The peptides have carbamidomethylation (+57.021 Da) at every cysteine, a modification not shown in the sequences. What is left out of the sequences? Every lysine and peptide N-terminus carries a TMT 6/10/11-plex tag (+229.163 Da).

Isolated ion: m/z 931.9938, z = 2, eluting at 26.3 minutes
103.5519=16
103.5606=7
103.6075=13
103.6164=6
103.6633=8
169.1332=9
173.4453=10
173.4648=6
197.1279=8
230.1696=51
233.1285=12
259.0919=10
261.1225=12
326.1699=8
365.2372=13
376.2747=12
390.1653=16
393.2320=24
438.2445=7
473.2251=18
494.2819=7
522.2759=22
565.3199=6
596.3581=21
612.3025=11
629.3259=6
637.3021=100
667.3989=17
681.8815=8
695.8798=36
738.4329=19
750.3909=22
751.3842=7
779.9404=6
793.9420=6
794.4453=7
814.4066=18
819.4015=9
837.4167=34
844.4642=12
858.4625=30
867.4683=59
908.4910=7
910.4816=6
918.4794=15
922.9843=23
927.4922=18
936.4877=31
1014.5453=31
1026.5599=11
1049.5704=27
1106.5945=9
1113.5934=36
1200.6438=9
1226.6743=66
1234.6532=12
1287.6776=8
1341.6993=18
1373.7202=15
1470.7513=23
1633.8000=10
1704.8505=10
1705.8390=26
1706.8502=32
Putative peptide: YEDISVLGQRPVEE (prob. 90%)
Modified residues: only the fixed ones
Elemental formula: C79[13C]4H132N19[15N]O28
Calculated monoisotopic mass: 1861.9624 Da
Share of listed intensity explained: 65%
Bond coverage: 12 of 13
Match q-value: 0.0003
From protein: Cytochrome b-c1 complex subunit 9, mitochondrial (QCR9, Q9LXJ2)
Residues: 59-72
Fragment ions: b3 at 637.30, y11 at 1226.67, cleaved tag at 230.17, y10 at 1113.59, b10(2+) at 695.88, b5 at 837.42, b6 at 936.49, b13(2+) at 858.46, b7 at 1049.57, b1 at 393.23, prec-18(2+) at 922.98, y13 at 1470.75, b2 at 522.28, b4 at 750.39, y7 at 814.41, y12 at 1341.70, y8 at 927.49, y4 at 473.23, b6-18 at 918.48, b10-17 at 1373.72, a1 at 365.24, b9 at 1234.65, y9 at 1026.56, y5-17 at 612.30, y2-18 at 259.09, b8 at 1106.59, b5-18 at 819.40, int. PV-28 at 169.13, int. PVE at 326.17, int. PV at 197.13, a2 at 494.28, a6 at 908.49, b12(2+) isotope at 794.45, y5 at 629.33, b12(2+) at 793.94

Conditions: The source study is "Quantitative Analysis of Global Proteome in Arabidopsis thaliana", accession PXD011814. This one is from Arabidopsis thaliana. Experimental condition: material: seedling. Proteolysis was carried out with trypsin. The mass spectrometer used was Q Exactive, with HCD as the fragmentation method.